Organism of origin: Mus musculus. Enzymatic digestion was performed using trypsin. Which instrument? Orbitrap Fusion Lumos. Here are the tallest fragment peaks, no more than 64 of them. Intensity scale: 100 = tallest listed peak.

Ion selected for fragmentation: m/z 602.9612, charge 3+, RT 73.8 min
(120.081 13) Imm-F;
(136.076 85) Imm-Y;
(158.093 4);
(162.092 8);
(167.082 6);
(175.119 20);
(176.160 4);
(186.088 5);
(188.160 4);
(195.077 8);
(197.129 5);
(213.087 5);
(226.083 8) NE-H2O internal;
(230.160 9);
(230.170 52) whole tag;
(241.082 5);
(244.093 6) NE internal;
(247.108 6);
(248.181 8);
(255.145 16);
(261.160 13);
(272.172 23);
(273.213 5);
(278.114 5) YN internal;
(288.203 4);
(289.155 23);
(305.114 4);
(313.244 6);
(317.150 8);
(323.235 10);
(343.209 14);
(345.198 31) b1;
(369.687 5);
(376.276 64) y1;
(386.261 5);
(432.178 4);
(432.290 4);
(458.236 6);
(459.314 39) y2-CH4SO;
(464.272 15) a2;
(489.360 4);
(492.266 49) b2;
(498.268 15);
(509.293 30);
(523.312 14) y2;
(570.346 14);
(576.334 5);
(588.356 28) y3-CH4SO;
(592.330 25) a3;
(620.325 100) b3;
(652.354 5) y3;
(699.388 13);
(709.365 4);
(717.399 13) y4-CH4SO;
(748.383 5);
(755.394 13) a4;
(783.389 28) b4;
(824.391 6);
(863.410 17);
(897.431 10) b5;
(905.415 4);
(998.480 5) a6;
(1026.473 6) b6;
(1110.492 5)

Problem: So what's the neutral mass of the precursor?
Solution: 1805.862 Da, i.e. (m/z − 1.00728) × 3.

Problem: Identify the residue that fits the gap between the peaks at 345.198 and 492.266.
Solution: The residue mass of phenylalanine (F) is 147.068, which matches the gap of 147.068.

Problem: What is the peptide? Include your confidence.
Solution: (+229.16)-DFQYNEEEM(+15.99)K(+229.16) (prob. 0.99)